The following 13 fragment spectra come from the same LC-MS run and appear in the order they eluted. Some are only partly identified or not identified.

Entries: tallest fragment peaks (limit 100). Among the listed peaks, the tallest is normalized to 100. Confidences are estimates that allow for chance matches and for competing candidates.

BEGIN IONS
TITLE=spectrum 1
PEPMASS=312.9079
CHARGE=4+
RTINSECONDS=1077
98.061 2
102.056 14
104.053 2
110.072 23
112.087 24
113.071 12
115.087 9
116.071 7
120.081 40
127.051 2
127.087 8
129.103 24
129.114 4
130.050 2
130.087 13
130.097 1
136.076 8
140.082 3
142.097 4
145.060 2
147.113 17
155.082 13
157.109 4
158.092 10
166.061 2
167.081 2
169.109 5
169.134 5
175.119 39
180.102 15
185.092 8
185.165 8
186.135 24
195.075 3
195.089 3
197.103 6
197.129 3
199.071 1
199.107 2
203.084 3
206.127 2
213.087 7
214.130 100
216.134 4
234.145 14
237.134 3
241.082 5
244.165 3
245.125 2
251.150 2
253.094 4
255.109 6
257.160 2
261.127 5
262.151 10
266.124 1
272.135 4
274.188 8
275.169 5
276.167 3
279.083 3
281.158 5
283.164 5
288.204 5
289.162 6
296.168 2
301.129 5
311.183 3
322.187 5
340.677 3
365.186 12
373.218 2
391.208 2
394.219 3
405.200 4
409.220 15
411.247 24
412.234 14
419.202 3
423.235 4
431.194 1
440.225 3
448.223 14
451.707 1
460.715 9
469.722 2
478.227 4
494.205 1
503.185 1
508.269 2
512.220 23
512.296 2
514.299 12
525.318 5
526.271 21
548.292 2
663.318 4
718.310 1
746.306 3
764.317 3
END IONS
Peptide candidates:
1. RGPEEDRFSR - 99%
Modified residues: none
Elemental formula: C51H81N19O18
Monoisotopic mass: 1247.6007 Da
Error: +1.4 ppm
Share of listed intensity explained: 43%
Source protein: Eukaryotic translation initiation factor 3 subunit A (EIF3A, Q14152)
Organism: Homo sapiens
Assignments: 102.056: imm. E | 112.087: imm. R-17 | 120.081: imm. F | 129.114: a1 | 157.109: y1-18 | 158.092: y1-17 | 175.119: y1 | 186.135: a2 | 197.103: b2-17 | 214.130: b2 | 245.125: y2-17 | 262.151: y2 | 283.164: y4(2+) | 311.183: b3 | 340.677: y5(2+) | 391.208: y3-18 | 405.200: y6(2+) | 409.220: y3 | 412.234: a4 | 419.202: internal DRF | 440.225: b4 | 460.715: y7-18(2+) | 469.722: y7(2+) | 548.292: y4-17 | 663.318: y5-17

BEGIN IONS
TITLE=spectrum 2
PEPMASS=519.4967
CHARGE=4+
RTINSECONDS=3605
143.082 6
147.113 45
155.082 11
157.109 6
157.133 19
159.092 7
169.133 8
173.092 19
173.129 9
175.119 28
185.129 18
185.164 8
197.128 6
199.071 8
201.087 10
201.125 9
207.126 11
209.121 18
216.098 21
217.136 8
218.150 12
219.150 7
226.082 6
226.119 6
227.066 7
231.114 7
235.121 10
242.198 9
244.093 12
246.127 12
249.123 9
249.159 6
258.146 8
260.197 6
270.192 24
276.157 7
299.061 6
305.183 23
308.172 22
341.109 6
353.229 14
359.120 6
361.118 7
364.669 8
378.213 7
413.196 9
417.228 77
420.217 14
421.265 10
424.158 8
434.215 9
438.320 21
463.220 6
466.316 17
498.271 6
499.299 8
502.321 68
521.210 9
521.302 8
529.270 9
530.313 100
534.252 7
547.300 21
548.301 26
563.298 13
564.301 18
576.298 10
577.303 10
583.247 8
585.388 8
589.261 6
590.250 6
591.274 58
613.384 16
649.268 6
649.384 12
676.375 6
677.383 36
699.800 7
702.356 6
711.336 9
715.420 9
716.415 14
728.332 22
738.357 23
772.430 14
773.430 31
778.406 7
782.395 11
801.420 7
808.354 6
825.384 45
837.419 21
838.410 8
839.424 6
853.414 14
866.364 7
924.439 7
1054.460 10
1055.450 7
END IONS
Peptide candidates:
1. RIM[Oxidation]LFTNEDNPHGNDSAK - 99%
Modified residues: oxidation on M3
Elemental formula: C86H135N27O31S
Monoisotopic mass: 2073.9538 Da
Error: +1.9 ppm
Share of listed intensity explained: 47%
Source protein: X-ray repair cross-complementing protein 6 (XRCC6, P12956)
Organism: Homo sapiens
Assignments: 147.113: y1 | 201.125: y2-17 | 209.121: b3(2+) | 218.150: y2 | 242.198: a2 | 270.192: b2 | 305.183: y3 | 341.109: internal NED-18 | 353.229: b3-64 | 359.120: internal NED | 364.669: y7(2+) | 413.196: y8(2+) | 417.228: b3 | 424.158: internal HGND | 466.316: b4-64 | 502.321: a4 | 521.210: internal PHGND | 530.313: b4 | 534.252: y5 | 583.247: y11-18(2+) | 591.274: y6 | 613.384: b5-64 | 649.268: y12(2+) | 649.384: a5 | 677.383: b5 | 699.800: y13(2+) | 728.332: y7 | 808.354: y8-17 | 825.384: y8 | 1054.460: y10

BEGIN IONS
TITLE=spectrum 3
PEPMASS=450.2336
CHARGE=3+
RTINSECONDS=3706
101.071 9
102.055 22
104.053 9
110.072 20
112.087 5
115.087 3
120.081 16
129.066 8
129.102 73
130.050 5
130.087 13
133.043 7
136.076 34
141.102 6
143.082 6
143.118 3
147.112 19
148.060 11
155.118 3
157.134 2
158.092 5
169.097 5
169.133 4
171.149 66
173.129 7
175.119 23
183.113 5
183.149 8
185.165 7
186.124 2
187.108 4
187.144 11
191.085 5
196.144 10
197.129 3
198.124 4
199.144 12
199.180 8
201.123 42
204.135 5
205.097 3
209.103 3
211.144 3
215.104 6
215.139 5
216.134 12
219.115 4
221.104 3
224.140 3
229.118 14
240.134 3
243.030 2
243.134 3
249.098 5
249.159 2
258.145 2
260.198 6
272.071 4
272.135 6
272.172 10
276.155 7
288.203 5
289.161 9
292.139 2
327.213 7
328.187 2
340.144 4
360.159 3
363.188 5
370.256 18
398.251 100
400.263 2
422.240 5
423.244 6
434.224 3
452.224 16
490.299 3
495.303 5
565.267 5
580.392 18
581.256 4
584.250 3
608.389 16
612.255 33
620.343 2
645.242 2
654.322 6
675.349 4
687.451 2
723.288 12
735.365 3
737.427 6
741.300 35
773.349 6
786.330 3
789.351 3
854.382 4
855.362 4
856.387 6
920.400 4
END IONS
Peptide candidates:
1. RGLAPIEC[Carbamidomethyl]YNR - 99%
Modified residues: carbamidomethylation on C8
Elemental formula: C57H93N19O17S
Monoisotopic mass: 1347.6718 Da
Error: +5.3 ppm
Share of listed intensity explained: 38%
Source protein: Structural maintenance of chromosomes flexible hinge domain-containing protein 1 (SMCHD1, A6NHR9)
Organism: Homo sapiens
Assignments: 102.055: imm. E | 112.087: imm. R-17 | 133.043: imm. C(cam) | 136.076: imm. Y | 158.092: y1-17 | 175.119: y1 | 272.135: y2-17 | 289.161: y2 | 327.213: b3 | 370.256: a4 | 398.251: b4 | 452.224: y3 | 495.303: b5 | 580.392: a6 | 608.389: b6 | 612.255: y4 | 723.288: y5-18 | 737.427: b7 | 741.300: y5 | 854.382: y6

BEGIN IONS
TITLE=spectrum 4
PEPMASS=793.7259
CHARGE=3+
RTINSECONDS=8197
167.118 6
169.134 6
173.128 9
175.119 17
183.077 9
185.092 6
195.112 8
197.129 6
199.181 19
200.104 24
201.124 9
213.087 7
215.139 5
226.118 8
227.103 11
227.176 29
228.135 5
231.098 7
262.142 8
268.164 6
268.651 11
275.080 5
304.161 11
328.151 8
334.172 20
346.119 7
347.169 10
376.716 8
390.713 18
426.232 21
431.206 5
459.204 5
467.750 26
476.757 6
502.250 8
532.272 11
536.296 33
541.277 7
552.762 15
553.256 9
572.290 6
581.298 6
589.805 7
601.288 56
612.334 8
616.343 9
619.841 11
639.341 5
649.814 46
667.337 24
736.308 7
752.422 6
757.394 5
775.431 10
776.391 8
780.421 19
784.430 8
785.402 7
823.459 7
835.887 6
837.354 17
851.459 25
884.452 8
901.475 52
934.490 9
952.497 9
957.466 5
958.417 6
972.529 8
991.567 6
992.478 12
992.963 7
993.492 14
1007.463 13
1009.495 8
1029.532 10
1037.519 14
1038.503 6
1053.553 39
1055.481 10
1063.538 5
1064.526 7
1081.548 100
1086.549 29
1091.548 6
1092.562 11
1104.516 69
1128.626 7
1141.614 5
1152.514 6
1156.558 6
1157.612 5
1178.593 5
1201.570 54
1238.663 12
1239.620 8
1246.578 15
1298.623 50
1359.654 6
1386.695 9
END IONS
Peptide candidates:
1. RELHMLATEPPPGITC[Carbamidomethyl]WQDK - 99%
Modified residues: carbamidomethylation on C16
Elemental formula: C104H163N29O31S2
Monoisotopic mass: 2378.1511 Da
Error: +2.0 ppm
Share of listed intensity explained: 59%
Source protein: Ubiquitin-conjugating enzyme E2 T (UBE2T, Q9NPD8)
Organism: Homo sapiens
Assignments: 167.118: internal PP-28 | 195.112: internal PP | 197.129: internal IT-18 | 213.087: internal TE-18 | 215.139: internal IT | 227.103: internal EP | 231.098: internal TE | 262.142: y2 | 268.164: internal PGI | 268.651: b4(2+) | 328.151: internal TEP | 334.172: b5(2+) | 390.713: b6(2+) | 426.232: b7(2+) | 467.750: b8-18(2+) | 476.757: b8(2+) | 532.272: b9-18(2+) | 536.296: b4 | 541.277: b9(2+) | 552.762: y9(2+) | 589.805: b10(2+) | 601.288: y10(2+) | 639.341: a5 | 649.814: y11(2+) | 667.337: b5 | 736.308: y5 | 752.422: a6 | 780.421: b6 | 823.459: a7 | 837.354: y6 | 851.459: b7 | 934.490: b8-18 | 952.497: b8 | 1007.463: y8 | 1038.503: y18-18(2+) | 1053.553: a9 | 1063.538: b9-18 | 1064.526: b9-17 | 1081.548: b9 | 1104.516: y9 | 1178.593: b10 | 1201.570: y10 | 1298.623: y11

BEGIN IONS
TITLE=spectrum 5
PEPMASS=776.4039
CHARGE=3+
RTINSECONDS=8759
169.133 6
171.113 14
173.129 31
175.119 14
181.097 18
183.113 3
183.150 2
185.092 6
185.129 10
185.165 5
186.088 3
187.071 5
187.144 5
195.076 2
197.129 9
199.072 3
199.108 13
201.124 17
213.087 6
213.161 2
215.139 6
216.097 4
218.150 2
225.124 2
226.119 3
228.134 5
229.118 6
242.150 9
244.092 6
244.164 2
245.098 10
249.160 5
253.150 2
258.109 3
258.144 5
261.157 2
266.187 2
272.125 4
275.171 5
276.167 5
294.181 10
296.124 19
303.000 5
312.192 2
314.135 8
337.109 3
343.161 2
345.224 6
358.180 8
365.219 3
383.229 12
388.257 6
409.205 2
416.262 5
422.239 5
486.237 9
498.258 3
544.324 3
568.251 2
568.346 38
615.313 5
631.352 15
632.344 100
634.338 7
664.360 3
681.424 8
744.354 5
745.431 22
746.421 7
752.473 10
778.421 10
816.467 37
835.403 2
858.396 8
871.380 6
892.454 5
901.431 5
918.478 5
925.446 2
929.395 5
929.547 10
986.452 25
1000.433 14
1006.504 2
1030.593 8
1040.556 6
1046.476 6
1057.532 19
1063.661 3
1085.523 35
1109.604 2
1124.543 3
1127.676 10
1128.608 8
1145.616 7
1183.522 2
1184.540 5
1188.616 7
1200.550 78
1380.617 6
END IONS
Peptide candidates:
1. SLEERENAGVDPTLAIPM[Oxidation]IQK - 99%
Modified residues: oxidation on M18
Elemental formula: C99H167N27O35S
Monoisotopic mass: 2326.1839 Da
Error: +2.6 ppm
Share of listed intensity explained: 70%
Source protein: G-patch domain and KOW motifs-containing protein (GPKOW, Q92917)
Organism: Homo sapiens
Assignments: 171.113: internal PT-28 | 173.129: a2 | 181.097: internal PT-18 | 183.113: b2-18 | 185.092: internal DP-28 | 185.129: internal LA | 186.088: internal NA | 187.144: internal TL-28 | 197.129: internal TL-18 | 199.108: internal PT | 201.124: b2 | 213.087: internal DP | 215.139: internal TL | 216.097: internal EN-28 | 228.134: internal AGV | 242.150: internal IQ | 244.092: internal EN | 245.098: internal PM[Oxidation] | 258.144: y2-17 | 272.125: internal GVD | 275.171: y2 | 294.181: internal PTL-18 | 296.124: internal DPT-18 | 312.192: internal PTL | 314.135: internal DPT | 343.161: internal AGVD | 358.180: internal IPM[Oxidation] | 383.229: internal PTLA | 388.257: y3 | 486.237: internal PM[Oxidation]IQ | 568.346: y5-64 | 615.313: b5 | 632.344: y5 | 744.354: b6 | 745.431: y6 | 816.467: y7 | 858.396: b7 | 929.547: y8 | 986.452: b9 | 1030.593: y9 | 1057.532: a10 | 1085.523: b10 | 1183.522: b11-17 | 1200.550: b11

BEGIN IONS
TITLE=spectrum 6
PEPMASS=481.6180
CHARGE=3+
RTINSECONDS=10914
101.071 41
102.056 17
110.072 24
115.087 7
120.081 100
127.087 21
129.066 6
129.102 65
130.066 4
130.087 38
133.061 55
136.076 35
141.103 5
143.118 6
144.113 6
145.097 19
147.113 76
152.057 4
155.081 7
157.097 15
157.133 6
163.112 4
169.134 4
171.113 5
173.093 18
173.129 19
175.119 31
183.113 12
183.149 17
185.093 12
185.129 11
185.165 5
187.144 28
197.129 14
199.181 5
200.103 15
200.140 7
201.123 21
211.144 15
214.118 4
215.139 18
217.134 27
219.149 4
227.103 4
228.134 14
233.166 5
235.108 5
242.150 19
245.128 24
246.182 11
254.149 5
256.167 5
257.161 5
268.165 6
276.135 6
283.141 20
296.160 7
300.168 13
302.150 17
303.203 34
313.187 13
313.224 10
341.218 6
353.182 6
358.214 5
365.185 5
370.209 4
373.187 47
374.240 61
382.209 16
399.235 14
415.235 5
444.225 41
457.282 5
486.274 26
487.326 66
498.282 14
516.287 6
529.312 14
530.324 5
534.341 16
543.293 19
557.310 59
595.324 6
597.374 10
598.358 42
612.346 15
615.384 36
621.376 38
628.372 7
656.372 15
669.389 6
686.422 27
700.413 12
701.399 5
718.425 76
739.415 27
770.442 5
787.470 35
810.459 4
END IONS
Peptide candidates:
1. LPFQAVTAQLAGVK - 99%
Modified residues: none
Elemental formula: C67H111N17O18
Monoisotopic mass: 1441.8293 Da
Error: +2.0 ppm
Share of listed intensity explained: 53%
Source protein: Tudor domain-containing protein 7 (TDRD7, Q8NHU6)
Organism: Homo sapiens
Assignments: 101.071: imm. Q | 120.081: imm. F | 129.102: y1-18 | 130.087: y1-17 | 147.113: y1 | 183.149: a2 | 211.144: b2 | 228.134: internal AGV | 242.150: internal LAG | 246.182: y2 | 303.203: y3 | 313.187: internal AQL | 341.218: internal LAGV | 358.214: b3 | 370.209: internal QLAG | 373.187: internal PFQ | 374.240: y4 | 444.225: internal PFQA | 486.274: b4 | 487.326: y5 | 529.312: a5 | 543.293: internal PFQAV | 557.310: b5 | 598.358: y6-17 | 615.384: y6 | 656.372: b6 | 669.389: y7-17 | 686.422: y7 | 739.415: b7-18 | 770.442: y8-17 | 787.470: y8 | 810.459: b8-18

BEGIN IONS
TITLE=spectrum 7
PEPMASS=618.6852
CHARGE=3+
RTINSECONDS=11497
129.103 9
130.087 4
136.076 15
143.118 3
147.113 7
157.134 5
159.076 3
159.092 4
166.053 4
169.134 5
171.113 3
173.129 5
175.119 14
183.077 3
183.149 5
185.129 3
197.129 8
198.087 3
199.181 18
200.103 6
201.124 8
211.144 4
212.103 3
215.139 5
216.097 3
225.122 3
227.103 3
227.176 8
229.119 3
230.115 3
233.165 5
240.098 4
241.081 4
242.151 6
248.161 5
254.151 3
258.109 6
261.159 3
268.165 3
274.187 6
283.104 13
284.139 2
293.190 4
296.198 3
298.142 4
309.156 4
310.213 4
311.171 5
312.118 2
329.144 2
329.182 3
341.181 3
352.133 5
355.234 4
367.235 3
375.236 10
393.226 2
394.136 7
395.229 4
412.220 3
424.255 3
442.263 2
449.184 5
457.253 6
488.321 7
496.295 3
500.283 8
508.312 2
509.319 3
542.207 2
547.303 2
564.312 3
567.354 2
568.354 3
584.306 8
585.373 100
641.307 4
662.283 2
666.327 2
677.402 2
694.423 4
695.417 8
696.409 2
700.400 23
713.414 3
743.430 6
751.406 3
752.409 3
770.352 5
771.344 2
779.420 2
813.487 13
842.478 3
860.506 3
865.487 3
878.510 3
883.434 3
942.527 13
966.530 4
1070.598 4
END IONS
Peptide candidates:
1. ILQSLSAAQELDPLTVR - 99%
Modified residues: none
Elemental formula: C81H140N22O27
Monoisotopic mass: 1853.0258 Da
Error: +4.3 ppm
Share of listed intensity explained: 55%
Source protein: Adenylyltransferase and sulfurtransferase MOCS3 (MOCS3, O95396)
Organism: Homo sapiens
Assignments: 159.076: internal SA | 173.129: internal SL-28 | 175.119: y1 | 183.149: internal PL-28 | 197.129: internal LT-18 | 198.087: internal QS-18 | 199.181: a2 | 200.103: internal AQ | 201.124: internal SL | 211.144: internal PL | 212.103: internal SAA-18 | 215.139: internal LT | 216.097: internal QS | 227.176: b2 | 229.119: internal LD | 230.115: internal SAA | 240.098: internal QE-18 | 242.151: internal LQ | 258.109: internal QE | 274.187: y2 | 293.190: y5(2+) | 311.171: internal LQS-18 | 329.144: internal AQE | 329.182: internal LQS | 355.234: b3 | 375.236: y3 | 424.255: b4-18 | 442.263: b4 | 488.321: y4 | 585.373: y5 | 695.417: b7-18 | 700.400: y6 | 713.414: b7 | 813.487: y7 | 942.527: y8

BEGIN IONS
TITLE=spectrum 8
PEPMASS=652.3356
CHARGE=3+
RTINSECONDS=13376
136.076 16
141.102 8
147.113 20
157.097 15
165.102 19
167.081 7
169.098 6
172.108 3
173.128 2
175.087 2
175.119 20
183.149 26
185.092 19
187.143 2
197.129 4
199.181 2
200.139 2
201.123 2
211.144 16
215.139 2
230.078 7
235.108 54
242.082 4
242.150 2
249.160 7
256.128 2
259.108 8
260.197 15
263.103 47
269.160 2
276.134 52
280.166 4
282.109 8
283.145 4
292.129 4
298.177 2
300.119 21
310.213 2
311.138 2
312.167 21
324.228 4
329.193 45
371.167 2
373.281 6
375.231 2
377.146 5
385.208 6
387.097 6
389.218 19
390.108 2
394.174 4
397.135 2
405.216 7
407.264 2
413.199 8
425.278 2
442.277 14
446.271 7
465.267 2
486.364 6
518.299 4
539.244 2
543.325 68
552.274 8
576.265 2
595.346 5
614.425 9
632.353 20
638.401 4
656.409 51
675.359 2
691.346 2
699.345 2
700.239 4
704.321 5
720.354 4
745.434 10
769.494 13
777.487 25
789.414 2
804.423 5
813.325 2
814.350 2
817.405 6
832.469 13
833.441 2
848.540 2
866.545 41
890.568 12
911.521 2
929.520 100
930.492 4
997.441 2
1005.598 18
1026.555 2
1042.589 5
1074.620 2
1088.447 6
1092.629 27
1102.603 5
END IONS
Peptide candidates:
1. FQIYFDNC[Carbamidomethyl]PLLTIPGR via the M+1 peak - 90%
Modified residues: carbamidomethylation on C8
Elemental formula: C91H136N22O24S
Monoisotopic mass: 1952.9819 Da
Share of listed intensity explained: 38%
Source protein: ATP-dependent RNA helicase DHX15 (DHX15, O43143)
Organism: Homo sapiens
Assignments: 136.076: imm. Y | 165.102: y3(2+) | 175.119: y1 | 259.108: b2-17 | 276.134: b2 | 312.167: y3-17 | 324.228: internal PLL | 329.193: y3 | 377.146: internal FDN | 389.218: b3 | 390.108: internal DNC[Carbamidomethyl] | 405.216: internal QIY | 425.278: internal PLLT | 442.277: y4 | 543.325: y5 | 638.401: y6-18 | 656.409: y6 | 699.345: b5 | 769.494: y7 | 848.540: y8-18 | 866.545: y8 | 1088.447: b8

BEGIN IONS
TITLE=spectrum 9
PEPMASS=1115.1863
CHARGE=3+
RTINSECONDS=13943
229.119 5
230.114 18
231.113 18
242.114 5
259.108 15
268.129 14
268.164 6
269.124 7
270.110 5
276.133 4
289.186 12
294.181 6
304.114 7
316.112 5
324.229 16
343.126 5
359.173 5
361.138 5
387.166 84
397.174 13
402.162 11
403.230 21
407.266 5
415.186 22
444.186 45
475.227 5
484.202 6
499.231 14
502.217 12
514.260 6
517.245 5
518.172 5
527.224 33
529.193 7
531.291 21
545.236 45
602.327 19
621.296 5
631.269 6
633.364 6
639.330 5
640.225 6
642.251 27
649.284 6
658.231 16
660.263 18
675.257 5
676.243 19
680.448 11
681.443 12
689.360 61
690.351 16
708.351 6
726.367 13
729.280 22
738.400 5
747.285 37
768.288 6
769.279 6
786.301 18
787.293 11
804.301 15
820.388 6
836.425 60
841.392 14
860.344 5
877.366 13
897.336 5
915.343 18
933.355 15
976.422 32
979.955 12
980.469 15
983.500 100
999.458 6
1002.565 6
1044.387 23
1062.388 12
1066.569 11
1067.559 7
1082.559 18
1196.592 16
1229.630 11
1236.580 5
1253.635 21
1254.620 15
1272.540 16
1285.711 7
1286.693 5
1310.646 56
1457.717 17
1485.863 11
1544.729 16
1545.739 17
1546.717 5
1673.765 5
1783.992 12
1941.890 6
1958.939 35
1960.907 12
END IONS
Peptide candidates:
1. [Gln->pyro-Glu]-QFQGTDSGEEPLLPTSESFGGNVFFSAQNAAK - 99%
Modified residues: cyclisation to pyroglutamate on the N-terminus
Elemental formula: C148H215N37O52
Monoisotopic mass: 3342.5317 Da
Error: +1.6 ppm
Share of listed intensity explained: 68%
Source protein: Proliferation marker protein Ki-67 (MKI67, P46013)
Organism: Homo sapiens
Assignments: 231.113: a2 | 259.108: b2 | 276.133: internal FQ | 289.186: y3 | 304.114: internal TDS | 316.112: internal GEE | 324.229: internal PLL | 359.173: a3 | 387.166: b3 | 402.162: internal QGTD | 403.230: y4 | 444.186: b4 | 502.217: internal PTSES | 514.260: y5-17 | 527.224: b5-18 | 531.291: y5 | 545.236: b5 | 602.327: y6 | 642.251: b6-18 | 649.284: internal PTSESF | 660.263: b6 | 689.360: y7 | 729.280: b7-18 | 747.285: b7 | 786.301: b8-18 | 787.293: b8-17 | 804.301: b8 | 836.425: y8 | 915.343: b9-18 | 933.355: b9 | 979.955: y19(2+) | 983.500: y9 | 1044.387: b10-18 | 1062.388: b10 | 1082.559: y10 | 1196.592: y11 | 1236.580: y12-17 | 1253.635: y12 | 1272.540: b12 | 1310.646: y13 | 1457.717: y14 | 1544.729: y15 | 1545.739: y15+i | 1673.765: y16 | 1941.890: y19-17 | 1958.939: y19

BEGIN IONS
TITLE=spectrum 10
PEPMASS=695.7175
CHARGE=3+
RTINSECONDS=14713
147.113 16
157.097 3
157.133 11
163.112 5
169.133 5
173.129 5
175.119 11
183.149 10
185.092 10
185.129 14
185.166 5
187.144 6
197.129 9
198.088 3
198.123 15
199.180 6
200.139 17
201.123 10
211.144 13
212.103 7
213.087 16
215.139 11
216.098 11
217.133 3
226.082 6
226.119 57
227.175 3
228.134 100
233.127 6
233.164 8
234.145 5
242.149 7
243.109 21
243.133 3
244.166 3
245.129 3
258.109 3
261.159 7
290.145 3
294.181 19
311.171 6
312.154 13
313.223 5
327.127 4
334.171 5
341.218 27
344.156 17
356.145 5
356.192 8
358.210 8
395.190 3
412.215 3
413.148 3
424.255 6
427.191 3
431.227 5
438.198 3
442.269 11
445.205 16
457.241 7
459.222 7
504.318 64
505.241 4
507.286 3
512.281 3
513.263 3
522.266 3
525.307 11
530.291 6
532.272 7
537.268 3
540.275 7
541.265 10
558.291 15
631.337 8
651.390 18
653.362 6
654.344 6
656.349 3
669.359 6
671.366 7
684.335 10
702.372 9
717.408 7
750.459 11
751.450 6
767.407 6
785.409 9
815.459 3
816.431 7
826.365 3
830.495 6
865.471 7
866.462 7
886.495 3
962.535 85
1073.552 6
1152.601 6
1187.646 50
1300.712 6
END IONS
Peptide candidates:
1. [Carbamyl]-ALLTTNQLPQPDVFPLFK - 98%
Modified residues: carbamylation on the N-terminus
Elemental formula: C98H153N23O27
Monoisotopic mass: 2084.1306 Da
Error: +0.0 ppm
Share of listed intensity explained: 72%
Source protein: Protein AATF (AATF, Q9NY61)
Organism: Homo sapiens
Assignments: 147.113: y1 | 183.149: internal LP-28 | 185.092: internal PD-28 | 187.144: internal LT-28 | 197.129: internal LT-18 | 198.088: internal TN-18 | 198.123: internal PQ-28 | 199.180: internal LL-28 | 200.139: a2 | 211.144: internal LP | 213.087: internal PD | 215.139: internal LT | 216.098: internal TN | 217.133: internal FP-28 | 226.119: internal PQ | 227.175: internal LL | 228.134: b2 | 233.164: internal LF-28 | 242.149: internal QL | 243.109: internal NQ | 245.129: internal FP | 261.159: internal LF | 294.181: y2 | 312.154: internal PDV | 313.223: a3 | 341.218: b3 | 344.156: internal TNQ | 356.192: internal NQL | 358.210: internal FPL | 424.255: b4-18 | 438.198: internal PQPD | 442.269: b4 | 445.205: internal TTNQ | 457.241: internal TNQL | 459.222: internal PDVF | 504.318: y4 | 525.307: b5-18 | 537.268: internal PQPDV | 651.390: y5 | 669.359: internal PDVFPL | 684.335: internal PQPDVF | 750.459: y6 | 767.407: b7-18 | 785.409: b7 | 865.471: y7 | 962.535: y8 | 1187.646: y10

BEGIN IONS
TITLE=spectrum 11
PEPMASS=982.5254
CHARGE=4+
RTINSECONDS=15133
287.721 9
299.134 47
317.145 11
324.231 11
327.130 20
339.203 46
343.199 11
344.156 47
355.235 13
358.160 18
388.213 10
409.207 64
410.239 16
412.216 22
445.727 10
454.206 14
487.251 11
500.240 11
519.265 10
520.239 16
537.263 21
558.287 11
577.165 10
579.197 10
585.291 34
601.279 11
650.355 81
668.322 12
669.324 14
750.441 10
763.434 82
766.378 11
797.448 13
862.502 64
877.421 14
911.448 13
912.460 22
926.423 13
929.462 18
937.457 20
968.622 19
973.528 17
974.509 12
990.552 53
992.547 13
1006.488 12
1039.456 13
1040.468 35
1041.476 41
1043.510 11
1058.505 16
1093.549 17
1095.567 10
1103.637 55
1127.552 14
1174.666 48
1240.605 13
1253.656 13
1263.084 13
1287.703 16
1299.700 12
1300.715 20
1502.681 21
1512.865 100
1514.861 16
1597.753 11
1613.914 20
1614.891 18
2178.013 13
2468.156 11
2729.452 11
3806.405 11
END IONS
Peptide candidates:
1. NTTLGNSLQESLDELIQSQQITPQLALQVLLQFDK via the M+1 peak - 70%
2. NTTLGNSLQESLDELIQSQ[Deamidated]QITPQLALQVLLQFDK - 10%
3. NTTLGNSLQESLDELIQSQQ[Deamidated]ITPQLALQVLLQFDK - 5%
Source protein: Transcription initiation factor IIA subunit 2 (GTF2A2, P52657)
Organism: Homo sapiens
Assignments for the first candidate: 299.134: b3-18 | 317.145: b3 | 339.203: internal PQL | 344.156: internal QSQ | 358.160: internal LDE | 409.207: y3 | 410.239: internal PQLA | 412.216: b4-18 | 487.251: b5 | 519.265: y4-18 | 520.239: y4-17 | 537.263: y4 | 601.279: b6 | 650.355: y5 | 763.434: y6 | 862.502: y7 | 911.448: b9-18 | 912.460: b9-17 | 929.462: b9 | 973.528: y8-17 | 990.552: y8 | 1041.476: b10-17 | 1058.505: b10 | 1103.637: y9 | 1127.552: b11-18 | 1174.666: y10 | 1240.605: b12-18 | 1502.681: b14 | 1512.865: y13 | 1597.753: b15-18 | 1613.914: y14

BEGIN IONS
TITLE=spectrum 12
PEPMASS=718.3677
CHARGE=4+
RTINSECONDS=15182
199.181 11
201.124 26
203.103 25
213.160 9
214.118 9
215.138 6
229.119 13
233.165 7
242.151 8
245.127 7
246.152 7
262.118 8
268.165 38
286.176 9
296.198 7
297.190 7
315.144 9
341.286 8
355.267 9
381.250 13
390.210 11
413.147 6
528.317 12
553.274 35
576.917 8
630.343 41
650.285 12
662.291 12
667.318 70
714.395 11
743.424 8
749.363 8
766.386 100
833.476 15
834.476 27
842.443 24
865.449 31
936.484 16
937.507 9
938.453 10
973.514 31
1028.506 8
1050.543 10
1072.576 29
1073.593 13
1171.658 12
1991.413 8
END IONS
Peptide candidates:
1. TTPAVLFWQWINQSFNAVVNYTNR via the M+1 peak - 90%
Modified residues: none
Elemental formula: C134H193N35O36
Monoisotopic mass: 2868.4347 Da
Share of listed intensity explained: 48%
Source protein: Sideroflexin-1 (SFXN1, Q9H9B4)
Organism: Homo sapiens
Assignments: 203.103: b2 | 268.165: internal PAV | 381.250: internal PAVL | 390.210: y3 | 528.317: internal PAVLF | 553.274: y4 | 650.285: y5-17 | 667.318: y5 | 714.395: internal PAVLFW | 749.363: y6-17 | 766.386: y6 | 865.449: y7 | 936.484: y8 | 1050.543: y9

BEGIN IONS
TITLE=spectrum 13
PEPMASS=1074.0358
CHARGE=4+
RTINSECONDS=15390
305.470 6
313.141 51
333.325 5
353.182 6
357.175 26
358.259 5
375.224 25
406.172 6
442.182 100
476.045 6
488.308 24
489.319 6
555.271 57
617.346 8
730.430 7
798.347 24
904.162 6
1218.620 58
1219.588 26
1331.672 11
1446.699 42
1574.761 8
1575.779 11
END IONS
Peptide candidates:
1. TERNEKKQQMGKEYREKIEAELQDIC[Carbamidomethyl]NDVLELLDK - 60%
Assignments: 357.175: internal LQD | 375.224: y3 | 488.308: y4 | 617.346: y5 | 730.430: y6 | 1218.620: y10 | 1331.672: y11 | 1446.699: y12 | 1574.761: y13

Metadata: Sample organism: Homo sapiens. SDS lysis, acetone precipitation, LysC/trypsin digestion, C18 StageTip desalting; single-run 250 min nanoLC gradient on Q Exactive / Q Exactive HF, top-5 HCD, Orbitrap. Sample details: material: cell line; strain: JHOS4. Proteins were subjected to digestion with trypsin. The fragmentation method was HCD.